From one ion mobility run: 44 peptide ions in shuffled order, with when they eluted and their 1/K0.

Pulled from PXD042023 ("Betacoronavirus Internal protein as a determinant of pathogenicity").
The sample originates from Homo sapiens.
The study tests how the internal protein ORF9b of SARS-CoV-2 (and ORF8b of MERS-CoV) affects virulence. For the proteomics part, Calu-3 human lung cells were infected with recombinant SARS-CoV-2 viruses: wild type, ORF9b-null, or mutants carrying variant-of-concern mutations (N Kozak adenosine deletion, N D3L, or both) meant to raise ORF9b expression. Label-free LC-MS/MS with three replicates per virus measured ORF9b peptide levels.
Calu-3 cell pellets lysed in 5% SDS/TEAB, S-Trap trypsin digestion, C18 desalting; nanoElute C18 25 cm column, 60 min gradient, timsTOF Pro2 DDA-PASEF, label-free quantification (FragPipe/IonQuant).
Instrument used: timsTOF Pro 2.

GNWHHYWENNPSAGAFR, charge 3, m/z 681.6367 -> 1/K0 0.866, RT 27.5 min
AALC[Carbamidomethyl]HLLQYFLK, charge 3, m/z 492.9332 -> 1/K0 0.771, RT 48.2 min
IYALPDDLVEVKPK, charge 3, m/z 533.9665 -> 1/K0 0.825, RT 39.4 min
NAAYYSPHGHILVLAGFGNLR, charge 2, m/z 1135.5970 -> 1/K0 1.292, RT 40.1 min
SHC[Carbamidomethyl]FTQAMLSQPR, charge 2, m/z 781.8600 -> 1/K0 1.055, RT 23.8 min
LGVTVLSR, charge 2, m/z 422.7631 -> 1/K0 0.790, RT 27.0 min
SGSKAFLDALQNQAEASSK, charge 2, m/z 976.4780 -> 1/K0 1.152, RT 33.4 min
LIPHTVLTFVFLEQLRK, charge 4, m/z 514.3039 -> 1/K0 0.831, RT 47.9 min
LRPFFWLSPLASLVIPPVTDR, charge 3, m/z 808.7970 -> 1/K0 0.959, RT 57.6 min
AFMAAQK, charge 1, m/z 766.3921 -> 1/K0 1.008, RT 27.4 min
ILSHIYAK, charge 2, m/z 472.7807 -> 1/K0 0.837, RT 15.4 min
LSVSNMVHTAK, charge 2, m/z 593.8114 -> 1/K0 0.956, RT 21.1 min
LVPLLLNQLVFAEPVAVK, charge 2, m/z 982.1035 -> 1/K0 1.237, RT 55.4 min
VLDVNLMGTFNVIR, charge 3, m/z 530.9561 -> 1/K0 0.855, RT 50.2 min
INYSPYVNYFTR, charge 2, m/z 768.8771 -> 1/K0 1.031, RT 41.1 min
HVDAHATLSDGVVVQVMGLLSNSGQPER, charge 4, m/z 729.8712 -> 1/K0 1.043, RT 49.2 min
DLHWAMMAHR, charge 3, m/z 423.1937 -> 1/K0 0.724, RT 27.1 min
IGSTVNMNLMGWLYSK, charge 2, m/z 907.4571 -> 1/K0 1.146, RT 50.8 min
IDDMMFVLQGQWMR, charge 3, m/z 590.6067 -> 1/K0 0.908, RT 52.0 min
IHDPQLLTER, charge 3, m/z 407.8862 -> 1/K0 0.713, RT 21.3 min
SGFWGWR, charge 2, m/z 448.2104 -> 1/K0 0.744, RT 37.9 min
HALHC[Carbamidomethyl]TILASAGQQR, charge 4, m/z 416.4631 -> 1/K0 0.778, RT 16.9 min
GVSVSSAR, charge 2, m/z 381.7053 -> 1/K0 0.749, RT 7.7 min
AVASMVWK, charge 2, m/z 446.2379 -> 1/K0 0.775, RT 27.3 min
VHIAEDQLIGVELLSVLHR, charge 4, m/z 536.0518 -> 1/K0 0.853, RT 49.1 min
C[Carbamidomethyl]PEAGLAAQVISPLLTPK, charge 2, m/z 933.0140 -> 1/K0 1.242, RT 48.1 min
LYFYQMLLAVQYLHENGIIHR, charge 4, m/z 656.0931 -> 1/K0 0.880, RT 52.6 min
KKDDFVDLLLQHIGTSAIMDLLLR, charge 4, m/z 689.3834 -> 1/K0 0.843, RT 58.0 min
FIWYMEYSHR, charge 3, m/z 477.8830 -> 1/K0 0.774, RT 37.5 min
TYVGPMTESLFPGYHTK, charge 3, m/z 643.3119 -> 1/K0 0.897, RT 39.3 min
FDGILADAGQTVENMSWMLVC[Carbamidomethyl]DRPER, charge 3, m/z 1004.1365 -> 1/K0 1.186, RT 54.2 min
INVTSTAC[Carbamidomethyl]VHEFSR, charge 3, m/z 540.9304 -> 1/K0 0.846, RT 25.8 min
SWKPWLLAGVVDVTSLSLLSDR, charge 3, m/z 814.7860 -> 1/K0 1.100, RT 56.0 min
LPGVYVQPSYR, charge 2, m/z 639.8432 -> 1/K0 0.955, RT 31.7 min
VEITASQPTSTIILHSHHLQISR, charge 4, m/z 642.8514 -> 1/K0 0.951, RT 32.5 min
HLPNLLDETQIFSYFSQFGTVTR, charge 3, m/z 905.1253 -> 1/K0 1.109, RT 55.6 min
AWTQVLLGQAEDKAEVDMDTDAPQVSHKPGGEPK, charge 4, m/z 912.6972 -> 1/K0 1.075, RT 39.1 min
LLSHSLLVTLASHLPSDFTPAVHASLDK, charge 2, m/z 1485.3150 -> 1/K0 1.542, RT 48.3 min
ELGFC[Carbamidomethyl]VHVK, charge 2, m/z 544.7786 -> 1/K0 0.881, RT 27.3 min
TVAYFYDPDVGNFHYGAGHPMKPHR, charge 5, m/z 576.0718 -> 1/K0 0.903, RT 32.1 min
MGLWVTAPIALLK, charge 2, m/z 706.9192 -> 1/K0 1.023, RT 53.1 min
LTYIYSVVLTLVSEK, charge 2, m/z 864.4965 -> 1/K0 1.186, RT 55.9 min
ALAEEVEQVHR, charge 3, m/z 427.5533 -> 1/K0 0.723, RT 20.5 min
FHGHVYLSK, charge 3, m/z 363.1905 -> 1/K0 0.733, RT 10.9 min